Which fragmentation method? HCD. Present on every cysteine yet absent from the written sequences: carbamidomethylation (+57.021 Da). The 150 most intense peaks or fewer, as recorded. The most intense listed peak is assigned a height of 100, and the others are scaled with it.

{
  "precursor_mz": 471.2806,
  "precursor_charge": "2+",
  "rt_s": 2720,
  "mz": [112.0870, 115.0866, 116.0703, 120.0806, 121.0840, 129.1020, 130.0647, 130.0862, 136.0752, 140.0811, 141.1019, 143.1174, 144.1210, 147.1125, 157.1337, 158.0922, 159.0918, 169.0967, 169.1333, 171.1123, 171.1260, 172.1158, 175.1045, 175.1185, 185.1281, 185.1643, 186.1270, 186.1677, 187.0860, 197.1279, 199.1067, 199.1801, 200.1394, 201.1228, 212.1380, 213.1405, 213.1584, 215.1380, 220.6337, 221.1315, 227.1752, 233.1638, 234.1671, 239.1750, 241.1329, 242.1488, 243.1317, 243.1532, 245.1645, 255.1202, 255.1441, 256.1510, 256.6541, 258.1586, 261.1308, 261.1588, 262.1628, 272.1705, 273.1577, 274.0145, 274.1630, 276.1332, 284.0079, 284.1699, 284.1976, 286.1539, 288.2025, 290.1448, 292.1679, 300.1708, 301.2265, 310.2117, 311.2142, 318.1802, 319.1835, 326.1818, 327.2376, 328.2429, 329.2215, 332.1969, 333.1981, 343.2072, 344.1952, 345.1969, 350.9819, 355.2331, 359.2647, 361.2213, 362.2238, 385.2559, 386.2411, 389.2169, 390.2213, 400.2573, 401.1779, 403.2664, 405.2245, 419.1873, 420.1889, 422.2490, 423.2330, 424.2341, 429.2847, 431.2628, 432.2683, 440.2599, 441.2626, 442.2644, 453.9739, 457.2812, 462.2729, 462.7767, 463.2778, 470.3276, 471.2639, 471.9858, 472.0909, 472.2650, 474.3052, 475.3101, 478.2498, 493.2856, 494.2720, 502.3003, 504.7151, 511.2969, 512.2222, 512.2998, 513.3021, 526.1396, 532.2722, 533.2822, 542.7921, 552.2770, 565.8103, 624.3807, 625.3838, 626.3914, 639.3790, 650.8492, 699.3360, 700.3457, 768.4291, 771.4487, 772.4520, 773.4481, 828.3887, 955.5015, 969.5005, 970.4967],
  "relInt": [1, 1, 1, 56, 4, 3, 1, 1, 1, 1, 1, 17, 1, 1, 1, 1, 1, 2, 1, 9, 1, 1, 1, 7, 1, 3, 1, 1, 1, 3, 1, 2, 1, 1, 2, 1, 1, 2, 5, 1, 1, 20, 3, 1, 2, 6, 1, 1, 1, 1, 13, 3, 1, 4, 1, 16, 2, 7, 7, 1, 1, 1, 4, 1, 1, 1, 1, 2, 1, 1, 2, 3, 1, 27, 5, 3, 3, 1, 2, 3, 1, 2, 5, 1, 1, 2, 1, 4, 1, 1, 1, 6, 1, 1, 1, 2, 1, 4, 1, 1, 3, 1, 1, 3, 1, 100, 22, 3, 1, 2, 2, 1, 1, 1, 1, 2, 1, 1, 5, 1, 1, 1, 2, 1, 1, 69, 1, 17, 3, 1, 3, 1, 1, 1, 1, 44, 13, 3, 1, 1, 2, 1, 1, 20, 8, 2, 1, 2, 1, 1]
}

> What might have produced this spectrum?
GLFLAPAPR
Assignment confidence: 99%

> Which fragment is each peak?
112.0870	Imm-R-NH3
120.0806	Imm-F
121.0840	Imm-F M+1
141.1019	int AP-CO
143.1174	a2
144.1210	a2 M+1
157.1337	int LA-CO
158.0922	y1-NH3
169.0967	int AP
171.1123	b2
172.1158	b2 M+1
175.1185	y1
185.1281	int LA
220.6337	y4++
233.1638	int LF-CO
234.1671	int LF-CO M+1
255.1441	y2-NH3
256.1510	y5++
256.6541	y5++ M+1
261.1588	int LF
262.1628	int LF M+1
272.1705	y2
300.1708	b3-H2O
318.1802	b3
319.1835	b3 M+1
326.1818	y3-NH3
332.1969	int FLA
333.1981	int FLA M+1
343.2072	y3
403.2664	a4
422.2490	y4-H2O
423.2330	y4-NH3
424.2341	y4-NH3 M+1
431.2628	b4
432.2683	b4 M+1
440.2599	y4
441.2626	y4 M+1
442.2644	y4 M+2
462.2729	prec-H2O++
462.7767	prec-H2O++ M+1
463.2778	prec-H2O++ M+2
474.3052	a5
475.3101	a5 M+1
494.2720	y5-NH3
502.3003	b5
511.2969	y5
512.2998	y5 M+1
513.3021	y5 M+2
624.3807	y6
625.3838	y6 M+1
626.3914	y6 M+2
771.4487	y7
772.4520	y7 M+1

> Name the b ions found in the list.
b2, b3, b4 and b5.

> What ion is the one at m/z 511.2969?
Assignment for m/z 511.2969: y5, i.e. the last 5 residues (APAPR), charge 1+.

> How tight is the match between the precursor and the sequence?
Calculated m/z: 471.2820; error: -3.0 ppm.

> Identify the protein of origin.
ER membrane protein complex subunit 9 (EMC9, Q9Y3B6), residues 28 to 36.